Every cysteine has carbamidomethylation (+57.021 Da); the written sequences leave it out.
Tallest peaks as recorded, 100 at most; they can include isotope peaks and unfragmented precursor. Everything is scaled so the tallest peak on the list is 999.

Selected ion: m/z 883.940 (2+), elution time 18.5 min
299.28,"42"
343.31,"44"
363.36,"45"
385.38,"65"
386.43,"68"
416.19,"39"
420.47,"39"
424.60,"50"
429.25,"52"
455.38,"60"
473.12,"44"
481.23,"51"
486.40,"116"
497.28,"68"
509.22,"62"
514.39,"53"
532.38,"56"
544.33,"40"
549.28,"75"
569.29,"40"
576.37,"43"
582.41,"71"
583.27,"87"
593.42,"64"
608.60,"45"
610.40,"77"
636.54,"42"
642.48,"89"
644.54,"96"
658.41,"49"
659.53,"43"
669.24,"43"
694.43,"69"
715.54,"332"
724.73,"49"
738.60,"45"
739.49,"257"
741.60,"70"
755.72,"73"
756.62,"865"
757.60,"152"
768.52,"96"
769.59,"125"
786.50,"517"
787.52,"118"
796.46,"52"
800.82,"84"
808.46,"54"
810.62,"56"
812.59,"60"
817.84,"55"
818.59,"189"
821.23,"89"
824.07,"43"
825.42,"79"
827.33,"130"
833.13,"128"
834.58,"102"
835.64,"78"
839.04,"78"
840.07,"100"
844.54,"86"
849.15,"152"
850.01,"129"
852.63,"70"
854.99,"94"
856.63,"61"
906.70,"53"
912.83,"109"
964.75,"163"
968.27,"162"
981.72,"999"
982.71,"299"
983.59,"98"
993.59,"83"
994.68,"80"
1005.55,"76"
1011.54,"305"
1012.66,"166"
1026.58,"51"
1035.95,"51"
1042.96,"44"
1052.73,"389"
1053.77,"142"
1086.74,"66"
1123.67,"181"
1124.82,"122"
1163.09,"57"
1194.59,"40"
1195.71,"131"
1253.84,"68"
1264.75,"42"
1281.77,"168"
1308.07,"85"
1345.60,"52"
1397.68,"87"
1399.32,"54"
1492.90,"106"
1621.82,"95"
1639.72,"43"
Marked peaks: a4 (343.31); y3-H2O (385.38); y3-NH3 (386.43); b5 (486.40); y4-NH3 (514.39); y5-NH3 (642.48); b7 (644.54); b8 (715.54); y6-NH3 (739.49); y6 (756.62); y6 M+1 (757.60); b9-H2O (768.52); b9-NH3 (769.59); b9 (786.50); b9 M+1 (787.52); y8 (981.72); y8 M+1 (982.71); b11-H2O (993.59); b11 (1011.54); b11 M+1 (1012.66); y9 (1052.73); y9 M+1 (1053.77); y10 (1123.67); y10 M+1 (1124.82); y12-NH3 (1264.75); y12 (1281.77); b15 (1492.90); y16-NH3 (1621.82)
Candidate sequences:
1. KGGQDSAAAPQPQQQQK, probability 99%
Mods: none; Formula: C72H119N25O27; Theoretical neutral mass: 1765.8707 Da; Bonds covered: 6 of 16; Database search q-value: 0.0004; Organism: Drosophila melanogaster; Measured neutral mass: 1765.865 Da; Order taken from the database: K1-D5, S6-A7, P10-Q11, P12-Q15, Q16-K17

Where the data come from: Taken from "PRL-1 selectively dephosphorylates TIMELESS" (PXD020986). The sample is from Drosophila melanogaster. tagged TIM or PER with kinases, plus PRL-1 or PRL-1 dsRNA. Conditions of this sample: strain: S2; material: cells, immunoprecipitated gel band. For digestion, trypsin was used. The mass spectrometer used was LTQ Orbitrap Elite, with CID as the fragmentation method. MS2 resolution: low (0.5 m/z tolerance).